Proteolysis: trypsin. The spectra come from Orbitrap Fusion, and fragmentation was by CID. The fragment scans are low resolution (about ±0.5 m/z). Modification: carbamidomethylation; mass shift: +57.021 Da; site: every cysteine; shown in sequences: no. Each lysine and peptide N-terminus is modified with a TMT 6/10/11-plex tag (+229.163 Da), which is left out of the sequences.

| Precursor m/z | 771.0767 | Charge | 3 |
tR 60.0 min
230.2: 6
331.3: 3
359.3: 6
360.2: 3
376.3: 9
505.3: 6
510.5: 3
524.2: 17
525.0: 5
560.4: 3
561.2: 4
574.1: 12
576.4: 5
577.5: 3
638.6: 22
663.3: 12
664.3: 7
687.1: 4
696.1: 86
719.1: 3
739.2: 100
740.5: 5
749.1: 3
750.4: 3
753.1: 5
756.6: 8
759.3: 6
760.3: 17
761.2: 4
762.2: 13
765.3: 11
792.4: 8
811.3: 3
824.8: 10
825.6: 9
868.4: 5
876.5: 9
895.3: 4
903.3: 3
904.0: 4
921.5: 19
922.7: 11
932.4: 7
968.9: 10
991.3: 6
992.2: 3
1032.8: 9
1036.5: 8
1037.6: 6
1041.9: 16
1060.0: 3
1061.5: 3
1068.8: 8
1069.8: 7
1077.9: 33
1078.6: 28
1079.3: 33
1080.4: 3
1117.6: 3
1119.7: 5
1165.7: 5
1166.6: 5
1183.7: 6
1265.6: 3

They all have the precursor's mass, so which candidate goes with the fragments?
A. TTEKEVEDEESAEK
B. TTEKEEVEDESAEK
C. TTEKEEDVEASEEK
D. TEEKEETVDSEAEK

TTEKEVEDEESAEK, option A. Ion types: b and y; matched: 21 for A, 17 for B, 14 for C and 10 for D.

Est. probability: 99%
Assigned peaks:
y1	376.3
y2	505.3
y3	576.4
y4	663.3
y5	792.4
y6	921.5
y7	1036.5
y8	1165.7
y11 2+	876.5
b1	331.3
b3	561.2
b5 2+	524.2
b6 2+	574.1
b7 2+	638.6
b8 2+	696.1
b9 2+	760.3
b10 2+	824.8
b11 2+	868.4
b12 2+	904.0
b13 2+	968.9
y1-NH3	359.3
p-H2O 3+	765.3
y4 iso1	664.3
y7 iso1	1037.6